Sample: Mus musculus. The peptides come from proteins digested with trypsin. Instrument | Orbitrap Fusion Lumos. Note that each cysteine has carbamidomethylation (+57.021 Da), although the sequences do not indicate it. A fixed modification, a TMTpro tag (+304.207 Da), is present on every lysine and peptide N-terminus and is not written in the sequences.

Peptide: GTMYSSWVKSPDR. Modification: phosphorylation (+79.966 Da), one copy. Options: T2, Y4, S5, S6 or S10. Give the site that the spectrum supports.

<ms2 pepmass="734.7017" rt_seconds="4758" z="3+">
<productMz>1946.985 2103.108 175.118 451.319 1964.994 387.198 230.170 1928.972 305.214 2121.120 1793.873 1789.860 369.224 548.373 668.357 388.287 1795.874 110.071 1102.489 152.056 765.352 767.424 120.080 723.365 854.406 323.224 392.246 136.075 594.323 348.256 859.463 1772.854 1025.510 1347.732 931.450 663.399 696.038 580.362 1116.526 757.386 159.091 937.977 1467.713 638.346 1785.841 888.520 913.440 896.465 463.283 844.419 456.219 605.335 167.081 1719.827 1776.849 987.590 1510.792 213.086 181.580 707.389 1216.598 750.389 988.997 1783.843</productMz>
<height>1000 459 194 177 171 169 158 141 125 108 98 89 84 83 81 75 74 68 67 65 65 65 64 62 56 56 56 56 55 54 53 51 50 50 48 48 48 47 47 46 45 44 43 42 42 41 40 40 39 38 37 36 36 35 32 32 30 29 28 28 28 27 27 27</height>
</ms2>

The peptide is GTMYSSWVKS[+79.9663]PDR, with the modification on S10. b(6) at 931.450 and b(8) at 1216.598 will fit S10 but will not fit S6. Supporting ion data: b(5) at 844.419, b(6) at 931.450 and b(8) at 1216.598. Fit: S10, not S5. S10 fits y(9) 2+ at 723.365, b(4) at 757.386 and b(6) at 931.450; the alternative, Y4, fails to.

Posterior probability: 0.99
Fragment matches: Imm-Y 136.075 | Imm-W 159.091 | y(1) 175.118 | tag ion 305.214 | y(3) 387.198 | y(4)-H3PO4 456.219 | b(2) 463.283 | b(3) 594.323 | y(9) 2+ 723.365 | b(4) 757.386 | b(5) 844.419 | b(10)-H3PO4 2+ 859.463 | y(5)-H3PO4 888.520 | b(6)-H2O 913.440 | b(6) 931.450 | y(6)-H3PO4 987.590 | b(8) 1216.598 | y(9)-H3PO4 1347.732 | y(10)-H3PO4 1510.792